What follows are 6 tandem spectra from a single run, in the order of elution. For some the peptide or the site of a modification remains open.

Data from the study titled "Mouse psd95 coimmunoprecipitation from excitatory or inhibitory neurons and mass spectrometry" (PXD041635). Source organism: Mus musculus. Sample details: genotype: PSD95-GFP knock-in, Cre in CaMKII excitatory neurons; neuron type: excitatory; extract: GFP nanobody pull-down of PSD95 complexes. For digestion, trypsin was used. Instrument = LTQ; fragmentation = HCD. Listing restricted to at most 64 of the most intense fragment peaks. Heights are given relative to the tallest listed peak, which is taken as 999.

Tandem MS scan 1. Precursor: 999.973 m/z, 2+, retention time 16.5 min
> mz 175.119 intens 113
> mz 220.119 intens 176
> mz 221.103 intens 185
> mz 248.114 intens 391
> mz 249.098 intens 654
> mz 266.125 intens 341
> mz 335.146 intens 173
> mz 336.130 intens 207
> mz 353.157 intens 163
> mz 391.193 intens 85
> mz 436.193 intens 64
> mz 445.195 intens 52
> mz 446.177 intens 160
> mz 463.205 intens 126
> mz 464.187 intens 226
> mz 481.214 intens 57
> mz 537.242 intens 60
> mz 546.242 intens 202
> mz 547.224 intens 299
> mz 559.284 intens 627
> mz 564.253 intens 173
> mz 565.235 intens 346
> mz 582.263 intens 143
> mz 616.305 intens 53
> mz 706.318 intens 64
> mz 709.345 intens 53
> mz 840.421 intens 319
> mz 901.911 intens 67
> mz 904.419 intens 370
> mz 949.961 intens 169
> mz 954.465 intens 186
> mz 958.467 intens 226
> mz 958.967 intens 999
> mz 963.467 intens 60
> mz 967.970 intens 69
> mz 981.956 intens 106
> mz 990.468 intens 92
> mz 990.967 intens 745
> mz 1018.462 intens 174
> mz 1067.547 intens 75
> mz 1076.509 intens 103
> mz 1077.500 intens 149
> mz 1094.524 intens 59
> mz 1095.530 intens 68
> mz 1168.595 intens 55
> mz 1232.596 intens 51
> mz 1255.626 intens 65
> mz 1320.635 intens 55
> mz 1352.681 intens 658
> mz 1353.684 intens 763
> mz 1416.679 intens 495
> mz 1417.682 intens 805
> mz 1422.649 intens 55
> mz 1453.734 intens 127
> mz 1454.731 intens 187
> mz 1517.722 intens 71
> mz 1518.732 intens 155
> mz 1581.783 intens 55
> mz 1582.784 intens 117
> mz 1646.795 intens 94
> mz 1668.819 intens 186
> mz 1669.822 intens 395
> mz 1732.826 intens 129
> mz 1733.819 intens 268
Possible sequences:
1. QHSQTPSTLNPTM(+15.99)PASER at M+1 (99%)
PTMs: oxidation on M13; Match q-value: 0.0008; Measured neutral mass: 1997.931 Da (M+1 peak); Residues the ladder does not order: Q1-H2, P6-S7, T8-L9, P11-T12, P14-A15, S16-E17
Peak labels: 175.119 y1, 248.114 b2-18, 249.098 b2-17, 266.125 b2, 335.146 b3-18, 336.130 b3-17, 353.157 b3, 391.193 y3, 463.205 b4-18, 464.187 b4-17, 481.214 b4, 559.284 y5, 564.253 b5-18, 565.235 b5-17, 582.263 b5, 706.318 y6, 840.421 y8-64, 904.419 y8, 954.465 y9-64, 990.468 precursor-18(2+), 990.967 precursor-18(2+) 13C, 1018.462 y9, 1067.547 y10-64, 1076.509 b10-18, 1077.500 b10-17, 1094.524 b10, 1095.530 b10 13C, 1168.595 y11-64, 1232.596 y11, 1255.626 y12-64, 1352.681 y13-64, 1353.684 y13-64 13C, 1416.679 y13, 1417.682 y13 13C, 1453.734 y14-64, 1454.731 y14-64 13C, 1517.722 y14, 1518.732 y14 13C, 1581.783 y15-64, 1582.784 y15-64 13C, 1668.819 y16-64, 1669.822 y16-64 13C, 1732.826 y16, 1733.819 y16 13C

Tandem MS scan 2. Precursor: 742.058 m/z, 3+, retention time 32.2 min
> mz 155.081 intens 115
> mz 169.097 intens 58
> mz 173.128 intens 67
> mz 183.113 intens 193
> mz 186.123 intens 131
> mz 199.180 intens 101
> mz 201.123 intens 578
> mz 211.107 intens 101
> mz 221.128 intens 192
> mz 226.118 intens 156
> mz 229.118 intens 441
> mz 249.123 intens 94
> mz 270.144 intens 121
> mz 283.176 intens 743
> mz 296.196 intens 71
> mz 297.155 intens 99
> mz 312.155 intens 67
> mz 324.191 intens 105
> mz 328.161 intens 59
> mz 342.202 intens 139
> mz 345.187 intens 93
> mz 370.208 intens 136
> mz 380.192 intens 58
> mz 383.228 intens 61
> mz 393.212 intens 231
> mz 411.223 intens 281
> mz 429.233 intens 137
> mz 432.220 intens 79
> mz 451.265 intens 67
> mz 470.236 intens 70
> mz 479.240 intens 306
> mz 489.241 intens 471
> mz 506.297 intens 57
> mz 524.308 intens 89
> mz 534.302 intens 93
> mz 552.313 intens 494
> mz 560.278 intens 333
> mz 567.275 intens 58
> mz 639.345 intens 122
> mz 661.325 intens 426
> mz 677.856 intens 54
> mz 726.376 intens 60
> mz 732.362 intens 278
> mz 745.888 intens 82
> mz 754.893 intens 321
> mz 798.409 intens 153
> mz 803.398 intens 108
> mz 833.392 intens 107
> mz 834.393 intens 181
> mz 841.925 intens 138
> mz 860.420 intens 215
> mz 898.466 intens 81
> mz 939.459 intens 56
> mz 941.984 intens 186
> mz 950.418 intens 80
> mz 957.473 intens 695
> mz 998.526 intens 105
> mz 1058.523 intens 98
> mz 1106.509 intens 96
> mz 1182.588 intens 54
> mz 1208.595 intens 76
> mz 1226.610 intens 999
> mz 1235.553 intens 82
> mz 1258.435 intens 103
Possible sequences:
1. EVLSLSSPGKPATPGAATAGSP(+15.99)GR (70%)
Measured neutral mass: 2223.152 Da
Peak labels: 155.081 internal-PG, 169.097 internal-PA, 186.123 internal-GK, 201.123 a2, 211.107 b2-18, 226.118 internal-PGA, 229.118 b2, 270.144 internal-PAT, 283.176 internal-PGK, 297.155 internal-PGAA, 324.191 b3-18, 328.161 y3-17, 342.202 b3, 345.187 y3, 370.208 internal-SPGK, 411.223 b4-18, 429.233 b4, 432.220 y4, 451.265 internal-PGKPA, 470.236 y11-18(2+), 479.240 y11(2+), 489.241 y5, 524.308 b5-18, 552.313 internal-PGKPAT, 560.278 y6, 661.325 y7, 677.856 y15(2+), 732.362 y8, 745.888 y17-18(2+), 754.893 y17(2+), 798.409 y18(2+), 803.398 y9, 841.925 y19(2+), 860.420 y10, 898.466 y20(2+), 939.459 y11-18, 941.984 y21(2+), 957.473 y11, 998.526 y22(2+), 1058.523 y12, 1208.595 y14-18, 1226.610 y14

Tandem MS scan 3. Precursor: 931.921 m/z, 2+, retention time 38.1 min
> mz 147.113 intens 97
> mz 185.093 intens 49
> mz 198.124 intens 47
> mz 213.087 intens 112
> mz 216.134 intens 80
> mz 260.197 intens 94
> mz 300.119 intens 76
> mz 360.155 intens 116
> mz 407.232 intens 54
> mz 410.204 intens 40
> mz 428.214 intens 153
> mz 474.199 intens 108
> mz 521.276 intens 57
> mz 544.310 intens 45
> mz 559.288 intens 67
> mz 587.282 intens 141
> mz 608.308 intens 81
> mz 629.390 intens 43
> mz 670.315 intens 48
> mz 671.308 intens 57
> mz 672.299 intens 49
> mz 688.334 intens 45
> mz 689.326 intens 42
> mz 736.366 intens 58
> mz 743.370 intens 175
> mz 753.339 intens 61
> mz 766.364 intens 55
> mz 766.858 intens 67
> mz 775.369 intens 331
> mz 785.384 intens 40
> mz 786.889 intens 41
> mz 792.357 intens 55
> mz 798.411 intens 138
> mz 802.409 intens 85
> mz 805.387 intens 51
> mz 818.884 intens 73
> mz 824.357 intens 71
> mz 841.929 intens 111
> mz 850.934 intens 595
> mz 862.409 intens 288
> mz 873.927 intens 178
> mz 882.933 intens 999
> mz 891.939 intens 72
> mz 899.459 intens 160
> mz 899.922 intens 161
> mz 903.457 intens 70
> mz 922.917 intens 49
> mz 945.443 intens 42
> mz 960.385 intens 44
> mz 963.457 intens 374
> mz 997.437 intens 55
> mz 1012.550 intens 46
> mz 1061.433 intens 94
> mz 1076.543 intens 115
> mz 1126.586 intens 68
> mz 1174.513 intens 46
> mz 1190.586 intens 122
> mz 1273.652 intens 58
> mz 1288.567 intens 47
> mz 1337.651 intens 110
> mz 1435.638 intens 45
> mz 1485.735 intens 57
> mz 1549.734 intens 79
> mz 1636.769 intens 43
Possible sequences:
1. KSPDFNLTGS(+79.97)QSNM(+15.99)LK (98%)
PTMs: phosphorylation on S10 and oxidation on M14; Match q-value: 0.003; Measured neutral mass: 1861.827 Da; Residues the ladder does not order: K1-S2, P3-D4, G9-S10
Peak labels: 147.113 y1, 185.093 internal-SP, 198.124 b2-18, 213.087 internal-PD, 216.134 b2, 260.197 y2, 300.119 internal-SPD, 360.155 internal-PDF, 407.232 y3, 410.204 b4-18, 428.214 b4, 474.199 internal-PDFN, 521.276 y4, 544.310 y5-64, 587.282 internal-PDFNL, 608.308 y5, 672.299 b6-17, 688.334 internal-PDFNLT, 689.326 b6, 736.366 y6, 753.339 b14-98(2+), 775.369 y14-98(2+), 785.384 b7-17, 792.357 y14-64(2+), 802.409 b7, 805.387 y7-98, 818.884 y15-98(2+), 824.357 y14(2+), 862.409 y8-98, 882.933 precursor-98(2+), 899.922 precursor-64(2+), 903.457 b8, 922.917 precursor-18(2+), 960.385 y8, 963.457 y9-98, 997.437 y9-64, 1061.433 y9, 1076.543 y10-98, 1174.513 y10, 1190.586 y11-98, 1288.567 y11, 1337.651 y12-98, 1435.638 y12, 1549.734 y14-98, 1636.769 y15-98

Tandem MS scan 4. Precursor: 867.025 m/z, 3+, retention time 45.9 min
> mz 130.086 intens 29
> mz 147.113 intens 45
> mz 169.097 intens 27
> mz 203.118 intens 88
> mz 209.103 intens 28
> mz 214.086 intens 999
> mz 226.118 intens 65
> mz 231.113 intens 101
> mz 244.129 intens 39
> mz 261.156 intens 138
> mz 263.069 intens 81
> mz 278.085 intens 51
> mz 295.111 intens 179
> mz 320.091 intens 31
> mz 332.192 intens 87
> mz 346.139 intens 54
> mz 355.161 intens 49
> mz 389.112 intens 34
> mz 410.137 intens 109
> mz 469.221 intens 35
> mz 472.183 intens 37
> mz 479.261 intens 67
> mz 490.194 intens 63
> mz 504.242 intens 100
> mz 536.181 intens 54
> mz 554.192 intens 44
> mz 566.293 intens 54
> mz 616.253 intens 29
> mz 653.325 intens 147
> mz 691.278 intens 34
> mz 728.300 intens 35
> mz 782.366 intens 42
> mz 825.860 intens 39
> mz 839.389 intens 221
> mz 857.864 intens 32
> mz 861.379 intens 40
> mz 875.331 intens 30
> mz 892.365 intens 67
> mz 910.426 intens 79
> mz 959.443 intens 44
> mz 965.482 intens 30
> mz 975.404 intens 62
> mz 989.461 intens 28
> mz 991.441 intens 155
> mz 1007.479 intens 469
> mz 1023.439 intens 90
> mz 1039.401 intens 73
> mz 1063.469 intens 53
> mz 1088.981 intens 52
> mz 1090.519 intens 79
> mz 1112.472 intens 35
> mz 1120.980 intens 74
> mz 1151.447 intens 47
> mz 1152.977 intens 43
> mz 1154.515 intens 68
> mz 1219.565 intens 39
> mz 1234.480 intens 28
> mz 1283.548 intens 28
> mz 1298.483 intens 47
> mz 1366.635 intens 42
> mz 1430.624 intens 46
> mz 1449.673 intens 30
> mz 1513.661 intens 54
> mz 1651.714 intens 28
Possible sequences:
1. FM(+15.99)DGSPYAHM(+31.99)FEMPAGESSFANK (50%)
2. FM(+15.99)DGSPYAHMFEM(+31.99)PAGESSFANK (35%)
The doubt is over which residue is modified.
Measured neutral mass: 2598.053 Da
Peak labels (first sequence): 130.086 y1-17, 147.113 y1, 169.097 internal-PA, 209.103 internal-AH, 226.118 internal-PAG, 231.113 b2-64, 244.129 y2-17, 261.156 y2, 263.069 internal-M(+15.99)D, 295.111 b2, 320.091 internal-M(+15.99)DG, 332.192 y3, 346.139 b3-64, 355.161 internal-PAGE, 410.137 b3, 469.221 internal-PYAH, 479.261 y4, 490.194 b5-64, 504.242 y10(2+), 536.181 b5-18, 554.192 b5, 566.293 y5, 653.325 y6, 782.366 y7, 839.389 y8, 857.864 y15(2+), 910.426 y9, 989.461 y10-18, 1007.479 y10, 1023.439 y18(2+), 1152.977 y21(2+)

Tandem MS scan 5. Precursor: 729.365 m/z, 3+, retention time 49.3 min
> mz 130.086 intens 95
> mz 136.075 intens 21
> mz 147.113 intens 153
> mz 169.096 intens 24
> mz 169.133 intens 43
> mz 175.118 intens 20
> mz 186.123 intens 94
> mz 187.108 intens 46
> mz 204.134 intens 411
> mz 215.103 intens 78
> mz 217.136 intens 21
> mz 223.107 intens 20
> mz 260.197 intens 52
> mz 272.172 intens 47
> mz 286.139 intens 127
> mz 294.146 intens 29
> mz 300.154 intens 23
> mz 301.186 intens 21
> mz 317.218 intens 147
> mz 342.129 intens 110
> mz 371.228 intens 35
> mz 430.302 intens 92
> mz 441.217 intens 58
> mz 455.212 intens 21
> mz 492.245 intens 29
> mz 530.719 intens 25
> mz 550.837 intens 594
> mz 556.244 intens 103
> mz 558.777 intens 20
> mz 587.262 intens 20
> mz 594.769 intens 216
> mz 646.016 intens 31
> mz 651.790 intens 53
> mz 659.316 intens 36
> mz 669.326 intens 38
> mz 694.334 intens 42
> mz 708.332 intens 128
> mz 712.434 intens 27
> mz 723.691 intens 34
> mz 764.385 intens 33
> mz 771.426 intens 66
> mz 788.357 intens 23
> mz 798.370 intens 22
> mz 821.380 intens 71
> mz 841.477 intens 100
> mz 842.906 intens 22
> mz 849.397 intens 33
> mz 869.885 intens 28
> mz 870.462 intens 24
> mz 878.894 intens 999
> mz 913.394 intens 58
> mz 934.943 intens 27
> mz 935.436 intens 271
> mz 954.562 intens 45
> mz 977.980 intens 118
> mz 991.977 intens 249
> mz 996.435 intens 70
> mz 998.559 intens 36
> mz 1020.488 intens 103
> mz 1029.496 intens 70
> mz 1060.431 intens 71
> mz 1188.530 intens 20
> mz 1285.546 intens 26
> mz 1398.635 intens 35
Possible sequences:
1. LMEREEREN(+0.98)NLPEDILGK (90%)
PTMs: deamidation on N9; Measured neutral mass: 2185.073 Da; Residues the ladder does not order: L1-E5, R7-N9, P12-E13
Peak labels: 130.086 y1-17, 147.113 y1, 186.123 y2-18, 187.108 y2-17, 204.134 y2, 217.136 a2, 317.218 y3, 342.129 internal-PED, 430.302 y4, 455.212 internal-LPED, 594.769 b9(2+), 651.790 b10(2+), 659.316 b5, 708.332 b11(2+), 723.691 precursor-17(3+), 764.385 y13(2+), 771.426 y7, 788.357 b6, 821.380 b13(2+), 869.885 b14-18(2+), 878.894 b14(2+), 935.436 b15(2+), 991.977 b16(2+), 998.559 y9, 1020.488 b17(2+), 1188.530 b9, 1285.546 b10-17, 1398.635 b11-17

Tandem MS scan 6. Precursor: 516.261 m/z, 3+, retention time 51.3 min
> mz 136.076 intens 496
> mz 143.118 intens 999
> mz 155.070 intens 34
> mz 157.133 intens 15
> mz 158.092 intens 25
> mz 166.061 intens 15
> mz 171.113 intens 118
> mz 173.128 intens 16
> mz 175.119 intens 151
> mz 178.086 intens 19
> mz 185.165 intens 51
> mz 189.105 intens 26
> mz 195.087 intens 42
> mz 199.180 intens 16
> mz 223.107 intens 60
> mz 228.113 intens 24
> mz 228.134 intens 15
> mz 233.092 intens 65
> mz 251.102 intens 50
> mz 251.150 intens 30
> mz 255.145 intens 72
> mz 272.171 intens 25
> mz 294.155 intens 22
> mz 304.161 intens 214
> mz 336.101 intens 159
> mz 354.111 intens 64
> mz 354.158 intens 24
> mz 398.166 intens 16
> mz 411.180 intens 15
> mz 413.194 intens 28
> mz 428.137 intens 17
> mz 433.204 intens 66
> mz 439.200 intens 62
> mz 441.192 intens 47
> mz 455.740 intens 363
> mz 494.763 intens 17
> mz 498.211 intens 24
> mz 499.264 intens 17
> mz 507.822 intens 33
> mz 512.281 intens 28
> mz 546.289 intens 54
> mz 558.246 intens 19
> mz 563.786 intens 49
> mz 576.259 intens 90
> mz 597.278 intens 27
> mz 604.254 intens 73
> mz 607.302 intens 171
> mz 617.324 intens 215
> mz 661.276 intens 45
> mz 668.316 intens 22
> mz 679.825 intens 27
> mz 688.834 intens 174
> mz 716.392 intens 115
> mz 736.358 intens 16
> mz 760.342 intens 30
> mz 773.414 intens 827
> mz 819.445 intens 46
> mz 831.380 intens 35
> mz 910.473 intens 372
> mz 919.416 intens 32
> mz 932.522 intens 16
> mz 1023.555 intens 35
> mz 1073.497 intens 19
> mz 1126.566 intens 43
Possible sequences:
1. GIYSCIHGVAIEER (99%)
PTMs: none; Measured neutral mass: 1545.761 Da; Residues the ladder does not order: G1-I2
Peak labels: 136.076 immonium Y, 143.118 a2, 158.092 y1-17, 171.113 b2, 175.119 y1, 195.087 internal-HG, 223.107 internal-YS-28, 228.134 internal-GVA, 233.092 internal-YS-18, 251.102 internal-YS, 251.150 internal-IH, 294.155 internal-HGV, 304.161 y2, 336.101 internal-YSC-18, 354.111 internal-YSC, 354.158 internal-CIH, 411.180 internal-CIHG, 433.204 y3, 441.192 internal-SCIH, 455.740 y8(2+), 512.281 y9(2+), 546.289 y4, 563.786 y10(2+), 607.302 y11(2+), 617.324 y5, 679.825 y12-18(2+), 688.834 y12(2+), 716.392 y6, 773.414 y7, 831.380 b8, 910.473 y8, 1023.555 y9, 1126.566 y10